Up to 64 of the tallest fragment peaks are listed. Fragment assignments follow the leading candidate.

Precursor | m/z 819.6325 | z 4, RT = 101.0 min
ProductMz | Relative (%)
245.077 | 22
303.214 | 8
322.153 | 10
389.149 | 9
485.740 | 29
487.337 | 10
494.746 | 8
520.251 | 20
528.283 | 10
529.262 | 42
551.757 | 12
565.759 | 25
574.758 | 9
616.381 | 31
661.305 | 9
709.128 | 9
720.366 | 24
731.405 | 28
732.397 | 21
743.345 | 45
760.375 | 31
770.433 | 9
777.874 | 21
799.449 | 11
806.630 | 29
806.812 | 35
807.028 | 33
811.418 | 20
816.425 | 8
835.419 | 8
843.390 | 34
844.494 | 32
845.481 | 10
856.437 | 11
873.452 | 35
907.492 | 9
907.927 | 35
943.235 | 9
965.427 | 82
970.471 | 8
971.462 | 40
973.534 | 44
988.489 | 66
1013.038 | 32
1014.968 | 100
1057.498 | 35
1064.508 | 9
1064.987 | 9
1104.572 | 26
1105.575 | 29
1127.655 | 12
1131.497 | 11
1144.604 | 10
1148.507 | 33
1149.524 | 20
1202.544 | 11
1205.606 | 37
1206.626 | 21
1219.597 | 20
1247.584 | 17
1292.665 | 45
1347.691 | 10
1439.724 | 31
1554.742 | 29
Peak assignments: y2 +RK 303.214 | y4 +AL 487.337 | y5 +E 616.381 | y6 +D 731.405 | y7 +L 844.494 | y8 +E 973.534 | y9 +M 1104.572 | y10 +T 1205.606 | y11 +S 1292.665 | y12 +F 1439.724 | y12 2+ 720.366 | y13 +D 1554.742 | y13 2+ 777.874 | y14 2+ +M 843.390 | y15 2+ +E 907.927 | y16 2+ +D 965.427 | y17 2+ +V 1014.968 | y18 2+ +V 1064.508 | b5 661.305 | b6 +V 760.375 | b7 +L 873.452 | b8 +D 988.489 | b8 2+ 494.746 | b9 +C[Carbamidomethyl] 1148.507 | b9 2+ 574.758 | b10 +V 1247.584 | b4-NH3 529.262 | b5-H2O 2+ 322.153 | b6-NH3 743.345 | b7-NH3 856.437 | b8-H2O 970.471 | b8-NH3 971.462 | b8-H2O 2+ 485.740 | b9-NH3 1131.497 | b9-H2O 2+ 565.759 | a10 1219.597 | internal DE 245.077 | internal LDC[Carbamidomethyl] 389.149 | y9 isotope 1105.575
Leading candidate: QFNRDVLDC[Carbamidomethyl]VVDEMDFSTMELDEALRK
Match confidence: 0.99
Modifications: carbamidomethylation on C9 | Theoretical neutral mass: 3274.4944 Da | Mass error: +2.0 ppm | Matched intensity: 73% | Bond coverage: 20 of 26 | Protein's organism: Homo sapiens | Measured neutral mass: 3274.501 Da | Residues the ladder does not order: Q1-D5, A24-L25, R26-K27

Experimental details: Sample organism: Homo sapiens. Sample conditions: strain: U2OS; treatment: hydroxyurea; time: 24 h; extract: His10-SUMO-2 conjugate purification (denaturing). Proteins were cut into peptides with trypsin. These are HCD spectra.